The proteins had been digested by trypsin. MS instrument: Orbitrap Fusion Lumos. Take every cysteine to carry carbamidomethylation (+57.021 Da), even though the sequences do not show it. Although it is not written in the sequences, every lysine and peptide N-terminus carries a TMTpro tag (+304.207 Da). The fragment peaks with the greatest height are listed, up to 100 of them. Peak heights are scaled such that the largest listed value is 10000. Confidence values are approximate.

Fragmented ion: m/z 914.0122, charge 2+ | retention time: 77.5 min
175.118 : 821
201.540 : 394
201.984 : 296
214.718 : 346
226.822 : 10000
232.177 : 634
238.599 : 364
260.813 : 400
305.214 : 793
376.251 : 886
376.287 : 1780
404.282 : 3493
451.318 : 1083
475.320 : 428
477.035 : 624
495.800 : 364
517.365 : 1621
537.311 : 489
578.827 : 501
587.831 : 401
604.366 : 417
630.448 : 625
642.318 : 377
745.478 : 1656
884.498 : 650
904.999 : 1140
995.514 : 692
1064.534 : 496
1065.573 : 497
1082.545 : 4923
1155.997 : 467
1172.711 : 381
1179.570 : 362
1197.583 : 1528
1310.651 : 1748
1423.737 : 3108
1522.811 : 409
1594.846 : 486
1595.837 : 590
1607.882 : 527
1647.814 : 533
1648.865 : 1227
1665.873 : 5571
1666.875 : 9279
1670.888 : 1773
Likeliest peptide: VILDSGTTTFEIAR
Probability: 0.90
Alternative assignments: -
Modified residues: only the fixed ones
Error: -0.6 ppm
Intensity explained: 36%
Cleavages seen: 6 of 13
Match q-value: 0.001
Measured neutral mass: 1826.010 Da
Annotation: 175.118 [y1] | 995.514 [y9] | 1082.545 [y10] | 1310.651 [y12] | 1423.737 [y13] | 404.282 [b1] | 517.365 [b2] | 630.448 [b3] | 745.478 [b4] | 1064.534 [y10-H2O] | 1179.570 [y11-H2O] | 376.287 [a1] | 904.999 [precursor-H2O++] | 305.214 [whole tag]